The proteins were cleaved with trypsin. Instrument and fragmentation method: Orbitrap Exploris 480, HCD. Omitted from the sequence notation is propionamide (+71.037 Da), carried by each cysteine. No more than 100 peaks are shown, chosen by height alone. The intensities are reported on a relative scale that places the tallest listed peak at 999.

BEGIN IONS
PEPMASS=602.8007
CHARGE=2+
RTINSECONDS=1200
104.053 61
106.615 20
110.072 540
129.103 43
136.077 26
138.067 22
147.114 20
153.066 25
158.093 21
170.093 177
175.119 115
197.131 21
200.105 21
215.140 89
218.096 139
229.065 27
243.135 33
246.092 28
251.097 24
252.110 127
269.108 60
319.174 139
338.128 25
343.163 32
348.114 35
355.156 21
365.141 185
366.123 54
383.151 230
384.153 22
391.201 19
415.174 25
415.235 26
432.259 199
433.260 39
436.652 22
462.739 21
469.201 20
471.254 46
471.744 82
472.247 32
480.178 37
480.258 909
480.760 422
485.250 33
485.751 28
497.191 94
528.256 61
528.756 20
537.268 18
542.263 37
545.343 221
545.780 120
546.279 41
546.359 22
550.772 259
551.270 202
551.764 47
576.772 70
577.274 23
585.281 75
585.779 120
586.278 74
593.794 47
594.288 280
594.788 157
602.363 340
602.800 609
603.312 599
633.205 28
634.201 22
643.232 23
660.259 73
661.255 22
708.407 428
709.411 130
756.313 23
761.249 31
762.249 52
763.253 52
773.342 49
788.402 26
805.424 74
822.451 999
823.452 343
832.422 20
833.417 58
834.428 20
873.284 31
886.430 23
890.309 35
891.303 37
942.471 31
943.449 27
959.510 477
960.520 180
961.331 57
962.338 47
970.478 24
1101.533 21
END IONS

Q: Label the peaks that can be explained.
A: 175.119 is y1 +R | 319.174 is y3 +GS | 432.259 is y4 +L | 545.343 is y5 +I | 708.407 is y6 +Y | 822.451 is y7 +N | 959.510 is y8 +H | 480.258 is y8(2+) | 545.780 is y9(2+) +M | 246.092 is b2 +NM | 383.151 is b3 +H | 497.191 is b4 +N | 660.259 is b5 +Y | 773.342 is b6 +I | 886.430 is b7 +L | 943.449 is b8 +G | 158.093 is y1-NH3 | 415.235 is y4-NH3 | 805.424 is y7-NH3 | 471.254 is y8-H2O(2+) | 471.744 is y8-NH3(2+) | 537.268 is y9-NH3(2+) | 229.065 is b2-NH3 | 365.141 is b3-H2O | 366.123 is b3-NH3 | 643.232 is b5-NH3 | 756.313 is b6-NH3 | 218.096 is a2 | 355.156 is a3 | 469.201 is a4 | 593.794 is precursor-H2O(2+) | 594.288 is precursor-NH3(2+) | 602.800 is precursor(2+) | 252.110 is internal HN | 269.108 is internal MH | 391.201 is internal NYI | 415.174 is internal HNY | 528.256 is internal HNYI | 104.053 is immonium M | 110.072 is immonium H | 136.077 is immonium Y | 384.153 is b3 isotope | 433.260 is y4 isotope | 472.247 is y8-NH3(2+) isotope | 480.760 is y8(2+) isotope | 546.279 is y9(2+) isotope | 594.788 is precursor-NH3(2+) isotope | 709.411 is y6 isotope | 823.452 is y7 isotope | 960.520 is y8 isotope

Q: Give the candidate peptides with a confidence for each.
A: NMHNYILGSR
Assignment confidence: 0.99

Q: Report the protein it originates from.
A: Radical SAM superfamily enzyme YgiQ, UPF0313 family (SAMN02745219_03348, A0A1M6M6W0, Desulfofundulus thermosubterraneus), residues 194 to 203.